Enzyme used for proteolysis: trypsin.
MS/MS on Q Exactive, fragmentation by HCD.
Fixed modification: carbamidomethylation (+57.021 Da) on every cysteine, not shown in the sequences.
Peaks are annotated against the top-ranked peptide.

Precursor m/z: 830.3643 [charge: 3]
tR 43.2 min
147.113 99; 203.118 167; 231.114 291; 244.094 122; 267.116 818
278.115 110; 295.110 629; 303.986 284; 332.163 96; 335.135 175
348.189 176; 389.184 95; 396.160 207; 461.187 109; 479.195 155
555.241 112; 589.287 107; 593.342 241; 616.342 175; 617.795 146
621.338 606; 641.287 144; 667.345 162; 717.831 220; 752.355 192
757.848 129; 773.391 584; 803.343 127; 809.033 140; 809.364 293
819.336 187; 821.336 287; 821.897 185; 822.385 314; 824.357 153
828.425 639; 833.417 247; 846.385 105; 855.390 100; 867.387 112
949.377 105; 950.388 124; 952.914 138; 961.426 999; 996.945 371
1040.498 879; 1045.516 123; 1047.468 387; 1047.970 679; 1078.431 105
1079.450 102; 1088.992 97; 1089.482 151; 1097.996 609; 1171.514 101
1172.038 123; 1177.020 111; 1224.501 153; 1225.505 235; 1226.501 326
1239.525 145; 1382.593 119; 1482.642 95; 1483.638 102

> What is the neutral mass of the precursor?
2488.071 Da = 3 × (m/z − 1.00728).

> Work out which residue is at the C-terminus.
K, that is, lysine.

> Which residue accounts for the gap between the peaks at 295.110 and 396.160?
A residue mass of 101.048, that of threonine (T), matches the observed gap of 101.050.

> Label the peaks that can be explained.
y1 +K: 147.11
y3 +SN: 348.19
y6 +FQE: 752.36
y7 +D: 867.39
y10 +ENE: 1239.53
y12 +DK: 1482.64
y14++ +QV: 855.39
y16++ +PD: 961.43
y17++ +A: 996.95
y18++ +T: 1047.47
y19++ +T: 1098.00
y20++ +F: 1171.51
b2 +M[+15.9949]F: 295.11
b3 +T: 396.16
y14-H2O++: 846.39
y16-NH3++: 952.91
y19-H2O++: 1088.99
y19-NH3++: 1089.48
b2-CH4SO: 231.11
b3-CH4SO: 332.16
b4-H2O: 479.20
b14-NH3++: 803.34
a2: 267.12
precursor-CH4SO+++: 809.03
precursor-H2O+++: 824.36
PDQVD internal: 555.24
precursor-CH4SO+++ iso1: 809.36
y18++ iso1: 1047.97
y12 iso1: 1483.64

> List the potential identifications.
1) M[+15.9949]FTTAPDQVDKENEDFQESNK, 99%